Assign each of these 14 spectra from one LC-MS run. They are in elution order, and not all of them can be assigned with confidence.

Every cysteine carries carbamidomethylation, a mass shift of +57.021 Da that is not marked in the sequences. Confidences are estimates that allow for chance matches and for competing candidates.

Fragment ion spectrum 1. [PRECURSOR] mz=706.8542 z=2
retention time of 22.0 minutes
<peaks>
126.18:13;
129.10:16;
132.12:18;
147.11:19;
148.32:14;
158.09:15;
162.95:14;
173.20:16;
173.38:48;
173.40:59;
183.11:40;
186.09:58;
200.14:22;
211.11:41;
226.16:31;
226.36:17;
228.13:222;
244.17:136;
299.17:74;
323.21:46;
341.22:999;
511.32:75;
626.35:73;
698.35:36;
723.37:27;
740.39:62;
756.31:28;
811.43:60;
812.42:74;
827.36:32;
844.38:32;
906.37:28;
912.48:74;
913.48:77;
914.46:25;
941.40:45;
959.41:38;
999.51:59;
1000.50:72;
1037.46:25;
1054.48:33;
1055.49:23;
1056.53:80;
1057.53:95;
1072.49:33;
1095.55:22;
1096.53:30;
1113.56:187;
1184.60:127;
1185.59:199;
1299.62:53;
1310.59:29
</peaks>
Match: unknown

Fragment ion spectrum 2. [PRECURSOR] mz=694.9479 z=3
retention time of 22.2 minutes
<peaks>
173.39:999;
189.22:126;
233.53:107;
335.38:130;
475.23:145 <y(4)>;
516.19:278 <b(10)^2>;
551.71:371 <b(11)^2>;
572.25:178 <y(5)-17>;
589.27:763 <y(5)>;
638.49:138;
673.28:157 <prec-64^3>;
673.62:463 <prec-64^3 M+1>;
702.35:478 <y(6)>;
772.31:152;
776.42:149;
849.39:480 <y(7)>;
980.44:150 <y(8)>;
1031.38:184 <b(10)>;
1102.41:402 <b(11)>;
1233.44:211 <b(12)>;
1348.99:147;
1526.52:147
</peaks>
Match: SCAHGVCGSDAMM[+15.9949]INGENR with an M+1 precursor
Confidence in the match: 0.90
Chemical formula: C78H128N28O31S4 | Monoisotopic mass: 2080.8183 Da | Bond coverage: 6 of 18 | Protein's organism: Ferrimicrobium acidiphilum

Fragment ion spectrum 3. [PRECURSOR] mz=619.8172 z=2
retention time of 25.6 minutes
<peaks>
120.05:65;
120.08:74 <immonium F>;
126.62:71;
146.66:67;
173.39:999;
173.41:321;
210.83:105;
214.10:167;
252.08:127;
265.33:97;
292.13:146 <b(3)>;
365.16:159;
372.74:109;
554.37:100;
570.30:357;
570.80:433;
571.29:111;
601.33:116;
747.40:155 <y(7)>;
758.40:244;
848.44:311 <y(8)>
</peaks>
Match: FGSVTTGEIAEK
Confidence in the match: 0.80

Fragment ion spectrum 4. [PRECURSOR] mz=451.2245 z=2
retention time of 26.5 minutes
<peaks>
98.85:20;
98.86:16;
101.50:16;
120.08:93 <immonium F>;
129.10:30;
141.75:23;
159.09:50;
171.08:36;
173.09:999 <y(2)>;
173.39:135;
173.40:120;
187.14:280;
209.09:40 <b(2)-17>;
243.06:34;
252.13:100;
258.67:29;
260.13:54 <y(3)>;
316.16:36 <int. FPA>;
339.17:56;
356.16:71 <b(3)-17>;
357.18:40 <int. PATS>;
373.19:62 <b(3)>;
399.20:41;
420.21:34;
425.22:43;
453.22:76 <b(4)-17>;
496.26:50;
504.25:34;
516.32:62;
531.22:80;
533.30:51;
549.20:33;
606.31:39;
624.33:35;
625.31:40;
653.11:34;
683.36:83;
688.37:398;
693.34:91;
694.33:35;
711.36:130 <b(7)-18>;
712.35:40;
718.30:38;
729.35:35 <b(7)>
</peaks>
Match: QPFPATSPG
Confidence in the match: 0.35

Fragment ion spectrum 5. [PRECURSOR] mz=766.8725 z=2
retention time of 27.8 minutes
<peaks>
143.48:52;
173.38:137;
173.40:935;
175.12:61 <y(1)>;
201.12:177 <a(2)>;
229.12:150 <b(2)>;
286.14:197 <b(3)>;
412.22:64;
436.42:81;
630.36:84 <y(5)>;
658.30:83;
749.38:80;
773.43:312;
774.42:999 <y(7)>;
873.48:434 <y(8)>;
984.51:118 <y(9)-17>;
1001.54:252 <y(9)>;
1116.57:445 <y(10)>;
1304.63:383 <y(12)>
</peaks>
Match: VEGMDQVGSNQ[+0.9840]VIR
Confidence in the match: 0.50
Close rivals: VEGMDQVGSN[+0.9840]QVIR (prob. 0.45)
Localization is not certain.
Protein's organism: Ferrimicrobium acidiphilum

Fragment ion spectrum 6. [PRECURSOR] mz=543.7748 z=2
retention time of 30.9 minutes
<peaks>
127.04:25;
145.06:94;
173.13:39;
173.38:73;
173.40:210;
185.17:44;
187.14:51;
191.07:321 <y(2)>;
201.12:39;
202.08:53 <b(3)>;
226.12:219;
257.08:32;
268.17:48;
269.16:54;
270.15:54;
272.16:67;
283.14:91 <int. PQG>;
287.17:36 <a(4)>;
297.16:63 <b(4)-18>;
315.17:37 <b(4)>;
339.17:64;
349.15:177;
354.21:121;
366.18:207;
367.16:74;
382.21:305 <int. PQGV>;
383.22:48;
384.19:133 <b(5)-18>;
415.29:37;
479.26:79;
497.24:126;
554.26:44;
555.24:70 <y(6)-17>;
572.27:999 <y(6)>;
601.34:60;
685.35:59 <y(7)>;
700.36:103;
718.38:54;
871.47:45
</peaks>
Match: GGSLSIPQGVN[+0.9840]G
Confidence in the match: 0.90
Chemical formula: C45H75N13O18 | Monoisotopic mass: 1085.5353 Da | Bond coverage: 5 of 11 | Protein's organism: Ferrimicrobium acidiphilum

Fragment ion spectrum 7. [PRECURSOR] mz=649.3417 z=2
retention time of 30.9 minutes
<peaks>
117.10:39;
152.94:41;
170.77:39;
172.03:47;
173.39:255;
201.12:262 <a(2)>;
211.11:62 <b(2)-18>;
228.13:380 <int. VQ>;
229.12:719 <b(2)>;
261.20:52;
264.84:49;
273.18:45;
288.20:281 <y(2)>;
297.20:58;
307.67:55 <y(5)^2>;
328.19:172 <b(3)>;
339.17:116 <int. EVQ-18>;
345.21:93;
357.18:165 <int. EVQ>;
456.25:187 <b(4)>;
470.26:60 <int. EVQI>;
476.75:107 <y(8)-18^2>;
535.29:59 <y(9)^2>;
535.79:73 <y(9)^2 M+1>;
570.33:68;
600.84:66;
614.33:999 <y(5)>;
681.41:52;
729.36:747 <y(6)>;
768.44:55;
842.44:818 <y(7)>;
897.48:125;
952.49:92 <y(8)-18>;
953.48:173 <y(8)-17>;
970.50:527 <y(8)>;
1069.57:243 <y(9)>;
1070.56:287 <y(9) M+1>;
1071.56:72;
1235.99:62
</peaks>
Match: VEVQIDPNDLR
Confidence in the match: 0.99
Chemical formula: C55H92N16O20 | Monoisotopic mass: 1296.6674 Da | Bond coverage: 6 of 10 | Protein's organism: Ferrimicrobium acidiphilum

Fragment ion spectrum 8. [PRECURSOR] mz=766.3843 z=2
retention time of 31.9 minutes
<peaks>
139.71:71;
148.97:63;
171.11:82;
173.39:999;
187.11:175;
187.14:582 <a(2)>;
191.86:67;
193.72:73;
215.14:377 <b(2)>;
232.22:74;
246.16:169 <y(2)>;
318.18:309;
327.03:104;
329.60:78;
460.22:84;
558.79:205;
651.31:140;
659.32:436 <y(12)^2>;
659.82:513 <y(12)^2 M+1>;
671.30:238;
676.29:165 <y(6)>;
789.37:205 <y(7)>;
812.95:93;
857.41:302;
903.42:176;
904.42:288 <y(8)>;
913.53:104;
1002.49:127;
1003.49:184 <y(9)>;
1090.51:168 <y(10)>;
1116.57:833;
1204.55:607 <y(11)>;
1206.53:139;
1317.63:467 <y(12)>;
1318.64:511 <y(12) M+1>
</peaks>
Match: TILNSVN[+0.9840]LEEGDAR
Confidence in the match: 0.60
Close rivals: TILN[+0.9840]SVNLEEGDAR (prob. 0.20)
Localization is not certain.
Protein's organism: Ferrimicrobium acidiphilum

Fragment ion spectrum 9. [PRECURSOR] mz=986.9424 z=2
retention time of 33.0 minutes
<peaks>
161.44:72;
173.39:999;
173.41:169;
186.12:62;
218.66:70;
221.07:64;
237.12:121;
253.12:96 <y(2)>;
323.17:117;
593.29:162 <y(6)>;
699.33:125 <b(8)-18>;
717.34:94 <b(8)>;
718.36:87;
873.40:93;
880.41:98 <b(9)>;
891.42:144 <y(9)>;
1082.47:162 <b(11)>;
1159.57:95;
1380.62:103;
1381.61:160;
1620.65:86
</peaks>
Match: GSTISGDVYSDPSNPAATYA
Confidence in the match: 0.90
Chemical formula: C84H125N21O34 | Monoisotopic mass: 1971.8698 Da | Bond coverage: 5 of 19 | Protein's organism: Ferrimicrobium acidiphilum

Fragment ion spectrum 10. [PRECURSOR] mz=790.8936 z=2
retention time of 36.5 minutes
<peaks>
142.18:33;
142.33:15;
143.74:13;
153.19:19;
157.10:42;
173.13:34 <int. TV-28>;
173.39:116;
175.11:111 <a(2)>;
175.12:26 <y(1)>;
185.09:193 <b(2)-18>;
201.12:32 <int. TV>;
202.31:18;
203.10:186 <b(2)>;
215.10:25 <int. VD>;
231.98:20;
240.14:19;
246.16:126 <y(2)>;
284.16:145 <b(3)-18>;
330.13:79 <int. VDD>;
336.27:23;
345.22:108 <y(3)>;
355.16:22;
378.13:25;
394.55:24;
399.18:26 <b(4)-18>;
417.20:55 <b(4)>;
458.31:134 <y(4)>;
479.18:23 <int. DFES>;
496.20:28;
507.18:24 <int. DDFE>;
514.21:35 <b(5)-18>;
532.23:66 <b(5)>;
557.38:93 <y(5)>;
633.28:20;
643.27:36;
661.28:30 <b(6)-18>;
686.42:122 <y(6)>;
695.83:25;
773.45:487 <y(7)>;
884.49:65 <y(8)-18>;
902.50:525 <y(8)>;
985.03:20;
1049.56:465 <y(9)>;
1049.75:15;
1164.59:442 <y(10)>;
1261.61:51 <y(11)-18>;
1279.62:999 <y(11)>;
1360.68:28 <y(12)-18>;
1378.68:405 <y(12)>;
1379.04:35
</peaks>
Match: TTVDDFESEVLVAR
Confidence in the match: 0.99
Chemical formula: C68H109N17O26 | Monoisotopic mass: 1579.7730 Da | Bond coverage: 12 of 13 | Protein's organism: Ferrimicrobium acidiphilum

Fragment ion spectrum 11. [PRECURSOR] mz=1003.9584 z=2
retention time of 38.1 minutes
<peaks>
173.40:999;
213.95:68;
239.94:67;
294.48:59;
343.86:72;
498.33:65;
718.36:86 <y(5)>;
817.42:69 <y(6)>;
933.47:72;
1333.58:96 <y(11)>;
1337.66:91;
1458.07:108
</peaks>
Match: VFGQELDDDGNVVREWE
Confidence in the match: 0.60

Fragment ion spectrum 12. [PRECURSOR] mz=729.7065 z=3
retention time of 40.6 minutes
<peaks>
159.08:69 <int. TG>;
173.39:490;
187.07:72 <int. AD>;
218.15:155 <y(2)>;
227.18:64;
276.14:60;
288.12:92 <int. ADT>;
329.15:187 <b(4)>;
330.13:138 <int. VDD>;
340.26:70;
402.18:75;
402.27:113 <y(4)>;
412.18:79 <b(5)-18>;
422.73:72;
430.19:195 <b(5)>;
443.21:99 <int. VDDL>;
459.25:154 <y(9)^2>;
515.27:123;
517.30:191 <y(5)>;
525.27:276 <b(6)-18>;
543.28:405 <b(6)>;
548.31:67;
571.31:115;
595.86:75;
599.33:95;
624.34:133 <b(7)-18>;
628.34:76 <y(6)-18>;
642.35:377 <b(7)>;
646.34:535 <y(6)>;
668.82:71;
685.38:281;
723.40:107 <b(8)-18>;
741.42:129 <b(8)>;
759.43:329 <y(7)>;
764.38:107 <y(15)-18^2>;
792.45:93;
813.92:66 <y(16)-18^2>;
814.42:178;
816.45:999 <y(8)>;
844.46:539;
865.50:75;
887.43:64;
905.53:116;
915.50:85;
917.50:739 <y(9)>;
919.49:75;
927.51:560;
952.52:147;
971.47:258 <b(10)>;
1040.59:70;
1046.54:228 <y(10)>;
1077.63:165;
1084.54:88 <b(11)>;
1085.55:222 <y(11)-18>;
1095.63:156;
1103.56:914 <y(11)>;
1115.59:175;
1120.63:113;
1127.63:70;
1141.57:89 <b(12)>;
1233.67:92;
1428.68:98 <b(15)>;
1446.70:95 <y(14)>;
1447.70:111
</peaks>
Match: AAADTIVVDDLGETGLEDAIAK
Confidence in the match: 0.99
Chemical formula: C93H155N23O37 | Monoisotopic mass: 2186.0954 Da | Bond coverage: 15 of 21 | Protein's organism: Ferrimicrobium acidiphilum

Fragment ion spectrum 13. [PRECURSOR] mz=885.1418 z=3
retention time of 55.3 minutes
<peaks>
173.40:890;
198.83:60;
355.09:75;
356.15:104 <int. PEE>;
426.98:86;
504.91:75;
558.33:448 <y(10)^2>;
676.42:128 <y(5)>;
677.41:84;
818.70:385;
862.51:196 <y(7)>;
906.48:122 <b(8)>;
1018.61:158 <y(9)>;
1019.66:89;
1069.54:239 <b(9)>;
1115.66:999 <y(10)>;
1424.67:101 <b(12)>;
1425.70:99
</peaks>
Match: EGIFLAFQYPEEIPGVSVIQFLR with an M+1 precursor
Confidence in the match: 0.90
Chemical formula: C127H190N28O34 | Monoisotopic mass: 2651.3999 Da | Bond coverage: 7 of 22 | Protein's organism: Ferrimicrobium acidiphilum

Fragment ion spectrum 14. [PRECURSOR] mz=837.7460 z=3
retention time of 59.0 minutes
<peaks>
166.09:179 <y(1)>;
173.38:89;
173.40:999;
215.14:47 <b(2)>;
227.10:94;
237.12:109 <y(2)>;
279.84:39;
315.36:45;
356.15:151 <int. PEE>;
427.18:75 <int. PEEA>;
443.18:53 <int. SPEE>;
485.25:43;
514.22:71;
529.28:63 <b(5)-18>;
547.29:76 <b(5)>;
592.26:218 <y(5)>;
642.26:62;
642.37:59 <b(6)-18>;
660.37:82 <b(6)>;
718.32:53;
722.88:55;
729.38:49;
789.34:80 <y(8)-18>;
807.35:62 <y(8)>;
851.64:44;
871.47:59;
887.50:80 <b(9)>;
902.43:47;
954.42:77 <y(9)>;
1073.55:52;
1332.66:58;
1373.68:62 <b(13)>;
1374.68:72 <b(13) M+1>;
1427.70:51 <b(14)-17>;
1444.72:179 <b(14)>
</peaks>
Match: TLNAFLGGLWQDGALFGASPEEAF
Confidence in the match: 0.90
Chemical formula: C117H167N27O35 | Monoisotopic mass: 2510.2118 Da | Bond coverage: 11 of 23 | Protein's organism: Ferrimicrobium acidiphilum

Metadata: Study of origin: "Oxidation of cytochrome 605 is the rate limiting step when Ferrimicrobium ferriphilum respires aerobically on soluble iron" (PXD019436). organism=Ferrimicrobium acidiphilum DSM 19497. Sample conditions: run type: fraction series; strain: DSM 19497; material: cells; fraction: basic reverse phase fraction 05. The enzyme used for digestion was trypsin. Instrument and fragmentation method: Orbitrap Fusion, HCD.